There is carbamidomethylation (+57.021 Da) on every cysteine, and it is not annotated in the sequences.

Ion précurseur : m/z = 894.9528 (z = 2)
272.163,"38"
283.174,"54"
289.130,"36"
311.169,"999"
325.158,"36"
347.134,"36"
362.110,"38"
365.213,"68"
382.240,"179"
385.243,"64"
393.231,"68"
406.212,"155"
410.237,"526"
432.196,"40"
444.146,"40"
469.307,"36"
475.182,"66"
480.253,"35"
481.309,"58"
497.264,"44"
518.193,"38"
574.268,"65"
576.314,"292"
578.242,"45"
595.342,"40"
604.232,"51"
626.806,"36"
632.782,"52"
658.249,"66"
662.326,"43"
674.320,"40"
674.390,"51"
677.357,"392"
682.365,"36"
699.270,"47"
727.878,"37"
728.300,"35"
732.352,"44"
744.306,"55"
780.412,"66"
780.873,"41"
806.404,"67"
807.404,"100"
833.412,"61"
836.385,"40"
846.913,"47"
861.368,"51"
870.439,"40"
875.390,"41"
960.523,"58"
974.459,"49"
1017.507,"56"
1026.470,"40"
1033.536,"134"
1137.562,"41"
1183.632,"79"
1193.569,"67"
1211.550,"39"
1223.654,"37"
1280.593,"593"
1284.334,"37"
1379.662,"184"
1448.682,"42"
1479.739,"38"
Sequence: (+26)-VGQVVSCNLETGLVCK [probable, 90%]
Theoretical neutral mass: 1787.8910 Da
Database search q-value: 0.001
Protein: Mucin-2 (Muc5b, E9Q5I3)
Organism: Mus musculus
Neutral mass: 1787.891 Da
What each peak is:
272.163,"38" [?]
283.174,"54" [a3]
289.130,"36" [y2-H2O]
311.169,"999" [b3]
325.158,"36" [?]
347.134,"36" [int. VSC]
362.110,"38" [int. SCN]
365.213,"68" [?]
382.240,"179" [a4]
385.243,"64" [?]
393.231,"68" [?]
406.212,"155" [y3]
410.237,"526" [b4]
432.196,"40" [?]
444.146,"40" [?]
469.307,"36" [?]
475.182,"66" [?]
480.253,"35" [?]
481.309,"58" [?]
497.264,"44" [?]
518.193,"38" [?]
574.268,"65" [?]
576.314,"292" [y5]
578.242,"45" [?]
595.342,"40" [?]
604.232,"51" [?]
626.806,"36" [?]
632.782,"52" [?]
658.249,"66" [?]
662.326,"43" [?]
674.320,"40" [?]
674.390,"51" [?]
677.357,"392" [y6]
682.365,"36" [?]
699.270,"47" [?]
727.878,"37" [?]
728.300,"35" [?]
732.352,"44" [?]
744.306,"55" [?]
780.412,"66" [?]
780.873,"41" [?]
806.404,"67" [y7]
807.404,"100" [?]
833.412,"61" [?]
836.385,"40" [?]
846.913,"47" [?]
861.368,"51" [?]
870.439,"40" [?]
875.390,"41" [?]
960.523,"58" [?]
974.459,"49" [?]
1017.507,"56" [?]
1026.470,"40" [?]
1033.536,"134" [y9]
1137.562,"41" [?]
1183.632,"79" [?]
1193.569,"67" [y10]
1211.550,"39" [?]
1223.654,"37" [?]
1280.593,"593" [y11]
1284.334,"37" [?]
1379.662,"184" [y12]
1448.682,"42" [?]
1479.739,"38" [?]

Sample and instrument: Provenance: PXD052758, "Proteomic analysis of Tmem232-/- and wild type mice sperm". The analysed material came from Mus musculus. The sample: material: sperm from caudal epididymis; time: 8 weeks old; multiplexed genotypes: Tmem232 knockout and wild type. Cleavage enzyme: trypsin. Run on timsTOF Pro. Multiply charged fragments may be listed at their singly charged m/z, since the data were charge-deconvoluted.